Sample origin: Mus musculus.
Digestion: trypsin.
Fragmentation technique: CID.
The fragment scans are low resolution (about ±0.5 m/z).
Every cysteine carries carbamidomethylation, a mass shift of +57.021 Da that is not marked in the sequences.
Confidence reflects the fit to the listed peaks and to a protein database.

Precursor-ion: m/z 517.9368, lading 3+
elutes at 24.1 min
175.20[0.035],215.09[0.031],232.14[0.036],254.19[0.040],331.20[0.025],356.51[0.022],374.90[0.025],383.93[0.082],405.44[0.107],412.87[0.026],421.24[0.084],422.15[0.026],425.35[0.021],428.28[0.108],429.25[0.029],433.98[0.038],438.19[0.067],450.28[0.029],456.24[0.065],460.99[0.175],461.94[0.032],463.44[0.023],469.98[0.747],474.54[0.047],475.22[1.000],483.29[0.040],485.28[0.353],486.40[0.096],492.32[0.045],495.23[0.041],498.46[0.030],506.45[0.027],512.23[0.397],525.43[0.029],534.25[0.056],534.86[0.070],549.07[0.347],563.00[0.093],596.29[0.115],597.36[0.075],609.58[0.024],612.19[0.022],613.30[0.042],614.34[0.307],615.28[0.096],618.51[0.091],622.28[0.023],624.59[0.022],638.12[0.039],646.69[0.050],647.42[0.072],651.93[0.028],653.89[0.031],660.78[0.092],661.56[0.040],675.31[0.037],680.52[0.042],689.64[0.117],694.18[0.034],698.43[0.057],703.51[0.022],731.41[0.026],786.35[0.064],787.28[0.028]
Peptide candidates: {"EGIRGPRGDQ[Deamidated]GPVGR": "98%"}
Modifications: deamidation on Q10
Elemental formula: C63H106N24O22
Calculated monoisotopic mass: 1550.7914 Da
Precursor mass error: -1.8 ppm
Share of listed intensity explained: 73%
Backbone bonds with an ion: 9 of 14
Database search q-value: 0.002
Taxon: Mus musculus
Order not shown by the fragments: G2-R4, G5-R7, G8-D9
Fragment matches: y1+ = 175.20, y2+ = 232.14, y3+ = 331.20, y4+ = 428.28, y5+ = 485.28, y6+ = 614.34, y8+ = 786.35, y11++ = 549.07, y14+++ = 475.22, b4+ = 456.24, b7++ = 383.93, b9++ = 469.98, b10++ = 534.25, b11++ = 563.00, b13++ = 660.78, b14++ = 689.64, y6-H2O+ = 596.29, b5-H2O+ = 495.23, b9-H2O++ = 460.99, precursor-H2O+++ = 512.23, y4+ isotope = 429.25, y5+ isotope = 486.40, y6+ isotope = 615.28, y8+ isotope = 787.28